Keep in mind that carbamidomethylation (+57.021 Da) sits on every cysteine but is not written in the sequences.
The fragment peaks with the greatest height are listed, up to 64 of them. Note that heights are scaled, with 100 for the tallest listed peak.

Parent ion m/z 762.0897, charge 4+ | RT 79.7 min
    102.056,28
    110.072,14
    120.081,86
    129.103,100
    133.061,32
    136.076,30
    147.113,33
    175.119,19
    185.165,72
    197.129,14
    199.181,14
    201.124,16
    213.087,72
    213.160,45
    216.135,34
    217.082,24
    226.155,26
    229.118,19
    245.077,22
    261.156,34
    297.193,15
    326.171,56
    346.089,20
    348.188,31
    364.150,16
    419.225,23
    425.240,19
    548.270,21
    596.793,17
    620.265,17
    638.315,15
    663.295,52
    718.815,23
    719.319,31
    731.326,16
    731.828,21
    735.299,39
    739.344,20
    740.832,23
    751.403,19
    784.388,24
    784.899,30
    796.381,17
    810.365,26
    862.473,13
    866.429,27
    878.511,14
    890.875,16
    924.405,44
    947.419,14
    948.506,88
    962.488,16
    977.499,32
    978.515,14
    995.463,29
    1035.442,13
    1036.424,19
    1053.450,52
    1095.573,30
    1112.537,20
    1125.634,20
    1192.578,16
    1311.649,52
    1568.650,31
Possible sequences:
* APKPEDIDEEDDDVPDLVENFDEASKN: high
Elemental formula: C128H193N31O55; Calculated monoisotopic mass: 3044.3258 Da; Intensity explained: 41%; Bonds covered: 18 of 26; From protein: Transcription factor BTF3 homolog 4 (BTF3L4, Q96K17); Protein positions: 129-155; Neutral mass: 3044.330 Da
Assignments:
    102.056,28 <imm(E)>
    110.072,14 <none>
    120.081,86 <imm(F)>
    129.103,100 <none>
    133.061,32 <y1>
    136.076,30 <none>
    147.113,33 <none>
    175.119,19 <none>
    185.165,72 <none>
    197.129,14 <none>
    199.181,14 <none>
    201.124,16 <none>
    213.087,72 <none>
    213.160,45 <none>
    216.135,34 <none>
    217.082,24 <none>
    226.155,26 <none>
    229.118,19 <none>
    245.077,22 <none>
    261.156,34 <y2>
    297.193,15 <b3>
    326.171,56 <PDL internal>
    346.089,20 <DDD internal>
    348.188,31 <y3>
    364.150,16 <none>
    419.225,23 <y4>
    425.240,19 <VPDL internal>
    548.270,21 <y5>
    596.793,17 <none>
    620.265,17 <none>
    638.315,15 <b6>
    663.295,52 <y6>
    718.815,23 <none>
    719.319,31 <none>
    731.326,16 <none>
    731.828,21 <none>
    735.299,39 <b13^2>
    739.344,20 <y13^2>
    740.832,23 <none>
    751.403,19 <b7>
    784.388,24 <none>
    784.899,30 <none>
    796.381,17 <none>
    810.365,26 <y7>
    862.473,13 <none>
    866.429,27 <b8>
    878.511,14 <none>
    890.875,16 <b16^2>
    924.405,44 <y8>
    947.419,14 <b17^2>
    948.506,88 <none>
    962.488,16 <none>
    977.499,32 <none>
    978.515,14 <none>
    995.463,29 <b9>
    1035.442,13 <y9-H2O>
    1036.424,19 <y9-NH3>
    1053.450,52 <y9>
    1095.573,30 <none>
    1112.537,20 <none>
    1125.634,20 <none>
    1192.578,16 <none>
    1311.649,52 <none>
    1568.650,31 <b14>

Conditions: Taxon: Homo sapiens. Recorded for this sample: material: bladder tissue; method: LC-MS/MS, Q Exactive HF. For these spectra the fragmentation method was HCD.